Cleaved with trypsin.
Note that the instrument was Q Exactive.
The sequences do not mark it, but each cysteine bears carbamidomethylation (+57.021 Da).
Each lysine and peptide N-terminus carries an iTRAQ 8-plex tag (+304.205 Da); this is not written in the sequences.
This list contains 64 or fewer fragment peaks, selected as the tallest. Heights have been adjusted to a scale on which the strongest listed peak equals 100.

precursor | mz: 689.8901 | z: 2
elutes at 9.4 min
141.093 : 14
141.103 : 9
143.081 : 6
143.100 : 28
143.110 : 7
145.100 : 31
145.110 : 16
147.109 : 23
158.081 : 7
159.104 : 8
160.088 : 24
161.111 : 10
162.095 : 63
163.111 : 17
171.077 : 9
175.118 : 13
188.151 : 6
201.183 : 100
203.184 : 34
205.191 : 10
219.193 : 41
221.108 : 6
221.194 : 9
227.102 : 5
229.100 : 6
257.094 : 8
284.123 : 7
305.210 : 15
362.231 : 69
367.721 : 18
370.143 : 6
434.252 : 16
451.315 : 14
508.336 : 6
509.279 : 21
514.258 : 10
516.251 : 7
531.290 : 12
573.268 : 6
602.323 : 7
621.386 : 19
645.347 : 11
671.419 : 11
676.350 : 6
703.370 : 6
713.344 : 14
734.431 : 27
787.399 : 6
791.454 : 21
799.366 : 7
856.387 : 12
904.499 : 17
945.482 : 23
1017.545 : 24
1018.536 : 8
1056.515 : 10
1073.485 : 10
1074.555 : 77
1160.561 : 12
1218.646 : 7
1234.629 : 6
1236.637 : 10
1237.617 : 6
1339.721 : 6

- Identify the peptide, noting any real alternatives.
  GP[Oxidation]P[Oxidation]GP[Oxidation]P[Oxidation]GK
Match confidence: 90%

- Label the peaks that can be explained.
  P[Oxidation]P[Oxidation]G internal 284.123
whole tag 305.210
b1 362.231
y4++ 367.721
y1 451.315
y2 508.336
y7++ 509.279
y3 621.386
b4 645.347
y4 734.431
y5 791.454
y6 904.499
y7 1017.545

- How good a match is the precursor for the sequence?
  That is an error of -4.1 ppm, since the calculated m/z is 689.8930.

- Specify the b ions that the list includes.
  b1 and b4.